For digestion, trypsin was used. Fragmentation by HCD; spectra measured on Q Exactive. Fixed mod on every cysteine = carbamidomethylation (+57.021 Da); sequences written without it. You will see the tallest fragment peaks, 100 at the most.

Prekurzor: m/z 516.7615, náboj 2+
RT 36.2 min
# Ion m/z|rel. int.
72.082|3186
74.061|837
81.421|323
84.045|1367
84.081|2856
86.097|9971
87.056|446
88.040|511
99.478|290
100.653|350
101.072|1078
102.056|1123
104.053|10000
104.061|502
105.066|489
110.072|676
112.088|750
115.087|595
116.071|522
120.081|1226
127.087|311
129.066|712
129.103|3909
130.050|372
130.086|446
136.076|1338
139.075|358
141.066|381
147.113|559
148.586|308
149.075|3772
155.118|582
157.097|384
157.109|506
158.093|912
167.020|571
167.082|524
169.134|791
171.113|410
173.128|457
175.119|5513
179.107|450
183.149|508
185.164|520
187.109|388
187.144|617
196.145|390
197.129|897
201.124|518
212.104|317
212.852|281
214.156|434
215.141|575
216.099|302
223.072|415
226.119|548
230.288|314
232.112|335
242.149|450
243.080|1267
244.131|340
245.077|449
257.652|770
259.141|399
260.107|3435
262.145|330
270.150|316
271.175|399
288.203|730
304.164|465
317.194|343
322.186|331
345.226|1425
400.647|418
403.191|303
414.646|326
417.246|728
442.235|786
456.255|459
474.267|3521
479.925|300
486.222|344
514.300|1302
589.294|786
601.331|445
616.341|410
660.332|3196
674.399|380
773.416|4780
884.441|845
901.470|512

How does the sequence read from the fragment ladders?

Precursor record: m/z 516.7615 | charge 2+ | neutral mass 1031.508 Da.

Here is the y series, read from the C-terminus and starting from water plus a proton (19.018):
y1 175.119: +156.101 = R
y2 288.203: +113.084 = L/I
y3 345.226: +57.023 = G
y4 474.267: +129.041 = E
y5 589.294: +115.027 = D
y6 660.332: +71.038 = A
y7 773.416: +113.084 = L/I
y8 901.470: +128.054 = Q
From the last y ion to the whole peptide (MH+): 131.05 = M

MQIADEGIR, calculated mass 1031.507 Da, is the peptide that was matched. The ladders do not distinguish L from I.

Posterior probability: 0.99
Annotated peaks:
- 84.05: immonium E-H2O
- 86.10: immonium L/I
- 88.04: immonium D
- 101.07: immonium Q
- 102.06: immonium E
- 104.05: immonium M
- 112.09: immonium R-NH3
- 157.11: y1-H2O
- 158.09: y1-NH3
- 171.11: GI internal
- 175.12: y1
- 214.16: QI-CO internal
- 232.11: a2
- 242.15: QI internal
- 243.08: b2-NH3
- 245.08: DE internal
- 260.11: b2
- 271.18: y2-NH3
- 288.20: y2
- 345.23: y3
- 442.24: y8-H2O 2+
- 456.26: y4-H2O
- 474.27: y4
- 589.29: y5
- 660.33: y6
- 773.42: y7
- 884.44: y8-NH3
- 901.47: y8